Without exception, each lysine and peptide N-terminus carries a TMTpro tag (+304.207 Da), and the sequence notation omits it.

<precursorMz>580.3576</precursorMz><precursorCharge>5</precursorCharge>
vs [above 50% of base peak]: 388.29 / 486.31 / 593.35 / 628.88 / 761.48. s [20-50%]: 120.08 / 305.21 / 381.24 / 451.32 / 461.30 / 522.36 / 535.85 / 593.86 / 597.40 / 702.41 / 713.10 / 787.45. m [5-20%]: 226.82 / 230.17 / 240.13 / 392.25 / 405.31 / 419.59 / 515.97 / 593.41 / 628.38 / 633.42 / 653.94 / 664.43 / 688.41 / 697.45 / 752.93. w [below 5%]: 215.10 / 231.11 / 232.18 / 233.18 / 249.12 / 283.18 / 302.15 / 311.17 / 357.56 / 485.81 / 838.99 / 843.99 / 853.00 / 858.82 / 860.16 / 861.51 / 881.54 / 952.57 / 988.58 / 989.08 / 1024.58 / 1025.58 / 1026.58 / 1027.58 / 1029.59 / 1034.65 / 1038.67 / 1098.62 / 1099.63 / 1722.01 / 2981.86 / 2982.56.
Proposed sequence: SFKVDAFTSIKPAAAK, probability 99%
PTMs: only the fixed ones | Elemental formula: C110[13C]28H225N23[15N]8O34 | Matched intensity: 65% | Bond coverage: 12 of 15 | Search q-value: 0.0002 | Precursor neutral mass: 2896.752 Da | Order not fixed by the main ion series: F2-K3, D5-A6
Fragment matches: imm(F) = 120.08, VD internal = 215.10, FT-H2O internal = 231.11, PAA internal = 240.13, FT internal = 249.12, cleaved tag = 305.21, PAAA internal = 311.17, y5(2+) = 381.24, b1 = 392.25, y1 = 451.32, b3(2+) = 486.31, y2 = 522.36, b4(2+) = 535.85, y6(2+) = 597.40, b6(2+) = 628.88, SIK internal = 633.42, y7(2+) = 653.94, y4 = 664.43, y8(2+) = 697.45, b7(2+) = 702.41, b11(3+) = 713.10, b8(2+) = 752.93, y5 = 761.48, b9-H2O(2+) = 787.45, b10-H2O(2+) = 843.99, b10(2+) = 853.00

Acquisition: The sample originates from Bdellovibrio bacteriovorus HD100. Recorded for this sample: strain: HD100 and K-12 MG1655; material: cell pellet; genotype: wild type; medium: Ca/HEPES buffer. The proteins had been digested by trypsin. Measured on Orbitrap Fusion Lumos.